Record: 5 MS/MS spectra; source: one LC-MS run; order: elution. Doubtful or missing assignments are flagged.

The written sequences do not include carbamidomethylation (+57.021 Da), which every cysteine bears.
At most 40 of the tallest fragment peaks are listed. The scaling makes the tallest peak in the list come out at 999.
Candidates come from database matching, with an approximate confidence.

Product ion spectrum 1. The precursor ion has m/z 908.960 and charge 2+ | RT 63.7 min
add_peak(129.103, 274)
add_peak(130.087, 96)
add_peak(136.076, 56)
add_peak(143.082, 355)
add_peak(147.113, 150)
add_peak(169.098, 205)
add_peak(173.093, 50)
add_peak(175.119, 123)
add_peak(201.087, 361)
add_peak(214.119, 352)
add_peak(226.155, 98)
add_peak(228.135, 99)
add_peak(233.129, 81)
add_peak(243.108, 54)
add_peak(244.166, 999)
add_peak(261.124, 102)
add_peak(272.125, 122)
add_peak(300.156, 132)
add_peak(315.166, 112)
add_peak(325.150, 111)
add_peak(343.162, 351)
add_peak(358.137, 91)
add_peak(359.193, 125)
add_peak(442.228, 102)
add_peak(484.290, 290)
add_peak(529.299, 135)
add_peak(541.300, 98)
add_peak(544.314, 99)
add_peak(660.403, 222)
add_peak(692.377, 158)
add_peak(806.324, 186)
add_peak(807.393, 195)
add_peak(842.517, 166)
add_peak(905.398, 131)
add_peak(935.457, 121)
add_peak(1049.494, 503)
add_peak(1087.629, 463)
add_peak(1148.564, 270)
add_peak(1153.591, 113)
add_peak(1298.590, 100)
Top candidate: (ac)-KRAAAEVNQDYGLDPK [strong]
PTMs: acetylation on the N-terminus
Explained intensity: 53%
Explained peaks: {"244.166": "y2", "1049.494": "y9", "214.119": "int AAA", "343.162": "int EVN", "129.103": "y1-H2O", "1148.564": "y10", "807.393": "y7", "147.113": "y1", "529.299": "y5", "300.156": "int AEV", "359.193": "y3", "272.125": "int AAE", "935.457": "y8", "325.150": "int EVN-H2O", "226.155": "y2-H2O", "130.087": "y1-NH3", "358.137": "int NQD", "136.076": "immonium Y"}

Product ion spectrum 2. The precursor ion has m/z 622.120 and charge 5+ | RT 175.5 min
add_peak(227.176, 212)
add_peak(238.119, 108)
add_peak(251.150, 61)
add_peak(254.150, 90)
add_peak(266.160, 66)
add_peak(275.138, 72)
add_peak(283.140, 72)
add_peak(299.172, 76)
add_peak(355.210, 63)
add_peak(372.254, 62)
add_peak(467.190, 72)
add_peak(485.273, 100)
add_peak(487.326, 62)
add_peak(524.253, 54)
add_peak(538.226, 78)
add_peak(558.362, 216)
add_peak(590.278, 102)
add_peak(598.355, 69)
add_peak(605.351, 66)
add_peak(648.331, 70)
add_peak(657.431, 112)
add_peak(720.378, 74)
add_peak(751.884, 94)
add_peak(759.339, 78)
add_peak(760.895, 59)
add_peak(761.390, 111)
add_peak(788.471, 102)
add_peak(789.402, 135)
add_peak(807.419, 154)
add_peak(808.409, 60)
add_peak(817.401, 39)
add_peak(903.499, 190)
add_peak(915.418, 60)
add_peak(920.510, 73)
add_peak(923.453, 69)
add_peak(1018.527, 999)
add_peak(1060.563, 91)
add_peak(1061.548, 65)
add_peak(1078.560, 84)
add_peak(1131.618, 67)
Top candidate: KTDFDKN(deam)KIWYEHRLIDDMVAQVLK [weak] / KTDFDKNKIWYEHRLIDDMVAQVLK at M+1 [weak]
Explained peaks under the best match: {"1018.527": "y9", "558.362": "y5", "227.176": "int LI", "903.499": "y8", "657.431": "y6", "788.471": "y7", "299.172": "int VAQ", "923.453": "b14-NH3²⁺", "1131.618": "y10", "487.326": "y4", "817.401": "b19³⁺"}

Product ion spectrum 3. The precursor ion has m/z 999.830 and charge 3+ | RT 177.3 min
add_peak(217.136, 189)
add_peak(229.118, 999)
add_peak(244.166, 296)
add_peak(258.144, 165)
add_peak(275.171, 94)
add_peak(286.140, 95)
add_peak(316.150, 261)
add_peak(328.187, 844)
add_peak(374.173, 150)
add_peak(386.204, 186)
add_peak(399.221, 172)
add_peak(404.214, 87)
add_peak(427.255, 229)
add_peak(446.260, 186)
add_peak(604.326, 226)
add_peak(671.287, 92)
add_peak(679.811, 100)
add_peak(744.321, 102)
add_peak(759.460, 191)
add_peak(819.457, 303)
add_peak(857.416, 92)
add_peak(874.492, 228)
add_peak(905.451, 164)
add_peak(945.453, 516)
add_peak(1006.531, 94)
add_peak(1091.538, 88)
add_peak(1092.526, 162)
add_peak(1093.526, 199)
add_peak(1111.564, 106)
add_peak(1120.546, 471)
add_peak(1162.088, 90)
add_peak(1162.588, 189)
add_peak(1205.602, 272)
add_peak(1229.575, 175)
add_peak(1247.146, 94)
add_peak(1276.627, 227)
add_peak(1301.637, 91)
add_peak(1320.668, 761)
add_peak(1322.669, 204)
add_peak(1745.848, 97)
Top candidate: (carb)-QISDTSVVLSMDNSRSLDMDSIIAEVK at M+1 [weak] / (carb)-QISDTSVVLSMDN(deam)SRSLDMDSIIAEVK [very weak]
Explained peaks under the best match: {"1320.668": "y12", "1120.546": "y10", "874.492": "y8", "759.460": "y7", "446.260": "y4"}

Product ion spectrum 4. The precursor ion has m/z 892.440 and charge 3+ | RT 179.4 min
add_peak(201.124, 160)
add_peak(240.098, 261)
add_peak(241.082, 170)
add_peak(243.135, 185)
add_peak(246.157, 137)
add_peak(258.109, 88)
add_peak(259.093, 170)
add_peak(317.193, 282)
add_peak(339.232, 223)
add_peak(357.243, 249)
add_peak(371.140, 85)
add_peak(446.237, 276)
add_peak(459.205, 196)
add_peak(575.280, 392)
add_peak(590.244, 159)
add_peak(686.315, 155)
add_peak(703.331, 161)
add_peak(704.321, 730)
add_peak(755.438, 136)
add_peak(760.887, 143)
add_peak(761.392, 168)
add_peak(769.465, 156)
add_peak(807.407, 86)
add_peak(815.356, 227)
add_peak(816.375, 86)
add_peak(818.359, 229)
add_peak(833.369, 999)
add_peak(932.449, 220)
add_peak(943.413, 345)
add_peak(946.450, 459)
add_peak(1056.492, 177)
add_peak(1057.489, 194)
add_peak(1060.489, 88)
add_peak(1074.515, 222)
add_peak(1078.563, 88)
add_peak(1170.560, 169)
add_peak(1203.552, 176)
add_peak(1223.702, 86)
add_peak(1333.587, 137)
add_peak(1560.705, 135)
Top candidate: RKKMAQQMLDLEEQLEEEEAAR [strong]
PTMs: none
Explained intensity: 64%
Explained peaks: {"833.369": "y7", "704.321": "y6", "946.450": "y8", "575.280": "y5", "317.193": "y3", "446.237": "y4", "240.098": "int EQ-H2O", "815.356": "y7-H2O", "1074.515": "y9", "459.205": "int MAQQ", "1057.489": "y9-NH3", "243.135": "int LE", "1056.492": "y9-H2O", "1203.552": "y10", "259.093": "int EE", "241.082": "int EE-H2O", "686.315": "y6-H2O", "246.157": "y2", "1560.705": "y13", "258.109": "int EQ"}

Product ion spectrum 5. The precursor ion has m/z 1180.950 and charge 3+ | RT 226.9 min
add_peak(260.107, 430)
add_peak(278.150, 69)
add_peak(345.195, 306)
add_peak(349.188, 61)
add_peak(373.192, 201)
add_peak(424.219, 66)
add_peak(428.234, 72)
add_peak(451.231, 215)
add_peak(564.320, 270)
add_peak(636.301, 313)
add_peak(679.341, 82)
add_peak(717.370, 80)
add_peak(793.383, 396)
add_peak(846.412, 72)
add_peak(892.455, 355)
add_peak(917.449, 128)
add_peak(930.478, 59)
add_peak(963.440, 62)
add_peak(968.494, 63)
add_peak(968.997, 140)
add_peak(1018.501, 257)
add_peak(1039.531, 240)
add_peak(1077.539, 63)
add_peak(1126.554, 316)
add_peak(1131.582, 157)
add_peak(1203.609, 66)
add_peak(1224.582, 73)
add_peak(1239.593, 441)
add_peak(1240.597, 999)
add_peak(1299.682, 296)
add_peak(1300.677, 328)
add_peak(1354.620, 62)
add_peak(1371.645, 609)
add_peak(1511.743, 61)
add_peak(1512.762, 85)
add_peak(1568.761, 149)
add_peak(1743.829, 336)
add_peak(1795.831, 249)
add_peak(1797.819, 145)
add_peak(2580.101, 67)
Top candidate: YKVLKQVHPDTGISSKAM(ox)GIMNSFVNDIFER [strong]
PTMs: oxidation on M18
Explained intensity: 43%
Explained peaks: {"1240.597": "y10", "1371.645": "y11", "793.383": "y6", "892.455": "y7", "1126.554": "y9", "564.320": "y4", "1039.531": "y8", "451.231": "y3", "679.341": "y5", "1224.582": "y22²⁺", "1354.620": "y11-NH3"}

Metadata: organism=Homo sapiens. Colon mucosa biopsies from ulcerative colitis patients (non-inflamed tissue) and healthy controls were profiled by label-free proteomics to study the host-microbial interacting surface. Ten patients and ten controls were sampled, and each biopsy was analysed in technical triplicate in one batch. Fragment ions were generated by HCD.